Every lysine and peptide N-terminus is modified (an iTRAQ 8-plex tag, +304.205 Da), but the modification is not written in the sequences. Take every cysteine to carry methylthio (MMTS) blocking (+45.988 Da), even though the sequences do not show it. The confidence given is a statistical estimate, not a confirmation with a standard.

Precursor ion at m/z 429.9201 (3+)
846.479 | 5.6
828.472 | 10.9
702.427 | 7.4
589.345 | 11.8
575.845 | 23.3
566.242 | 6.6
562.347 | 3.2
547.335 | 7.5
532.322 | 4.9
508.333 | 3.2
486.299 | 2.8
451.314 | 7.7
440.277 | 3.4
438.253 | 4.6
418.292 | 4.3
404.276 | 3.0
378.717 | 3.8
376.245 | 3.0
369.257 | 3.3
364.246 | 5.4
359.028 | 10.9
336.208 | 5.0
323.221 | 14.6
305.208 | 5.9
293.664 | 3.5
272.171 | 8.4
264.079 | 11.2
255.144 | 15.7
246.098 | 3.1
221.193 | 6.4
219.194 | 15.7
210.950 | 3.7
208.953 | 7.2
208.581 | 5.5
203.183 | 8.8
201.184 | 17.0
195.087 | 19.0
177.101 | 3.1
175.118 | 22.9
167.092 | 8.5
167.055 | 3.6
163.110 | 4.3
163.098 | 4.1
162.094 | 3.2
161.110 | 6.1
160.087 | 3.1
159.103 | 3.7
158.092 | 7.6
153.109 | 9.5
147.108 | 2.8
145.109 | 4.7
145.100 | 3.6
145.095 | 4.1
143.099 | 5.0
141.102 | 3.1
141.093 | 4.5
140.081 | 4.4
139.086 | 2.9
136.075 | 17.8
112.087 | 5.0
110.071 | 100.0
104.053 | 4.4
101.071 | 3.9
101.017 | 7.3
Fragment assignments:
  110.071 imm. H
  112.087 imm. R-NH3
  158.092 y1-NH3
  175.118 y1
  255.144 y2-NH3
  272.171 y2
  293.664 b3^2+
  378.717 b5^2+
  532.322 y4
  589.345 y5
  702.427 y6
  828.472 y8-H2O
  846.479 y8
Possible sequences:
1. HGSLGFLPR (prob. 99%)
Matched intensity: 38%; Bond coverage: 6 of 8; Observed mass: 1286.738 Da; Order not fixed by the main ion series: G2-S3, F6-L7

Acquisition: The biological source of the sample is Triticum aestivum. The sample: strain: near-isogenic line pair qDSI.4B.1-8; material: flag leaf; time: 7 days after anthesis; fraction: 8. Proteolysis was carried out with trypsin. Acquired on Q Exactive HF.